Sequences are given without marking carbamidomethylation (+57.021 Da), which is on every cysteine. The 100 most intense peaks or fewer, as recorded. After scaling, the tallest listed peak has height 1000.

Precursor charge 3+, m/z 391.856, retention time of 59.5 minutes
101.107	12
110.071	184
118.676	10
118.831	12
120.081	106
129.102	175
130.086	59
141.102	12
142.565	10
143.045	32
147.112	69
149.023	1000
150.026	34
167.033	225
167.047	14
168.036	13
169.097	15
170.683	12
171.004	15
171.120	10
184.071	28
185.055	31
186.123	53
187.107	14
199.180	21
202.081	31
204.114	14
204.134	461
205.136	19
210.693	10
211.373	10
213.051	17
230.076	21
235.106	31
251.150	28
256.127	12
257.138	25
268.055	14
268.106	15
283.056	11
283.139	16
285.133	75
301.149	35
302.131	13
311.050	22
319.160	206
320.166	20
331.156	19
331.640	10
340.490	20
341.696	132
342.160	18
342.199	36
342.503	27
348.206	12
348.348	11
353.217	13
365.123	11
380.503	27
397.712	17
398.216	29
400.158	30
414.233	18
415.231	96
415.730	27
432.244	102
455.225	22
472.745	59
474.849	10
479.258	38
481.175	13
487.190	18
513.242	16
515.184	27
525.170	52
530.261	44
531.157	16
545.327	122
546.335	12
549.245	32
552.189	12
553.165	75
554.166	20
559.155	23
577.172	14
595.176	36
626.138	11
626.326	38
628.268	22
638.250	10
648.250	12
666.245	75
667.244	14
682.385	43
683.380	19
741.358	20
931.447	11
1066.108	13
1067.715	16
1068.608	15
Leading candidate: NDDFHLLDGK - 99%
Formula: C51H76N14O18
Monoisotopic mass: 1172.5462 Da
Matched intensity: 47%
Bonds covered: 9 of 9
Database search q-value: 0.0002
Observed mass: 1172.546 Da
Annotated peaks:
y2: 204.134
y3: 319.160
immonium H: 110.071
y1-H2O: 129.102
y6^2: 341.696
y5: 545.327
immonium F: 120.081
y4: 432.244
y7^2: 415.231
y1: 147.112
y1-NH3: 130.086
y8^2: 472.745
y2-H2O: 186.123
y9^2: 530.261
y6: 682.385
internal HLLD: 479.258
internal LLD: 342.199
y3-H2O: 301.149
a2: 202.081
internal DFH: 400.158
internal FHL: 398.216
y7^2 13C: 415.730
internal DDFH: 515.184
b2: 230.076
y3 13C: 320.166
y2 13C: 205.136
y4-H2O: 414.233
b2-NH3: 213.051
internal DFHL: 513.242
y2-NH3: 187.107
y3-NH3: 302.131
immonium K: 101.107
y5 13C: 546.335

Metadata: The sample originates from Marchantia polymorpha. Experimental condition: run type: fraction series; material: thallus with rhizoids; pooled conditions: Tak-1, Tak-2, Mpfer-1, Mpmri-1; extract: strong cation exchange fractionation; fraction: SCX fraction 6. Proteins were cut into peptides with trypsin. Instrument: Q Exactive Plus, HCD.